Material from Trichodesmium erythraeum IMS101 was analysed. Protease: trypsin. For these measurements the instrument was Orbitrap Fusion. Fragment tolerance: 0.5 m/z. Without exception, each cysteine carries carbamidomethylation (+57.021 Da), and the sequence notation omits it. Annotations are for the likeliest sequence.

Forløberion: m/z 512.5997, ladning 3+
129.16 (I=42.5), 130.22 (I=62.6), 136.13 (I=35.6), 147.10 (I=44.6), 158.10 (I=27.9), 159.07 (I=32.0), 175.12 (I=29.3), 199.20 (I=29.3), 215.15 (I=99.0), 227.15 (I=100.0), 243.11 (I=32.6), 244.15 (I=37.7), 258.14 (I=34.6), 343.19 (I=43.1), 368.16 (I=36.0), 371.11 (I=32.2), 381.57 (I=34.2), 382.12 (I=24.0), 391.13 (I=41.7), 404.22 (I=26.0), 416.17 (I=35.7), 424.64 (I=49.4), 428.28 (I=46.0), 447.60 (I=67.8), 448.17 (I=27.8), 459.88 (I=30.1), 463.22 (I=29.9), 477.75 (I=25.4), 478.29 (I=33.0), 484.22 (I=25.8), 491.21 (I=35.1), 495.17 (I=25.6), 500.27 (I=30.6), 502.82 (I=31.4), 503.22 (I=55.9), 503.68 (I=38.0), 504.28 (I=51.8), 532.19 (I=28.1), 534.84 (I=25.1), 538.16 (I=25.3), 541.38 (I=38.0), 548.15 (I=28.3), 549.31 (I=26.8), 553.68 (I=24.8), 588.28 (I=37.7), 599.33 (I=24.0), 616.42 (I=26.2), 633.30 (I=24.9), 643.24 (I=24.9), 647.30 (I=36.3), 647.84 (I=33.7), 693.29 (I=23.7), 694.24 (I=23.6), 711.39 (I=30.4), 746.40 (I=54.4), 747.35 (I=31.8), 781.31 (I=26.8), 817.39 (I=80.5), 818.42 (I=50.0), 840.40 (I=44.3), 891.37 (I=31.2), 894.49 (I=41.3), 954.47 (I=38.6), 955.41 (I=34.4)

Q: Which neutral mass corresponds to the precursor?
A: M = (m/z − 1.00728) × 3 = 1534.777 Da.

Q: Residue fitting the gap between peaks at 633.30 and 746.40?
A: The residue mass of leucine or isoleucine (L/I) is 113.08, which matches the gap of 113.10.

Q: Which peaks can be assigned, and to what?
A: 147.10 (y1 +K) | 404.22 (y3 +WA) | 633.30 (y5 +ND) | 746.40 (y6 +L) | 817.39 (y7 +A) | 954.47 (y8 +H) | 477.75 (y8²⁺) | 647.30 (y11²⁺ +PEI) | 243.11 (b2 +LE) | 215.15 (a2) | 159.07 (immonium W) | 747.35 (y6 iso1) | 818.42 (y7 iso1)

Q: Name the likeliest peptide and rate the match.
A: LEPEIHALNDWAK - very strong

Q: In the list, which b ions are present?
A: b2.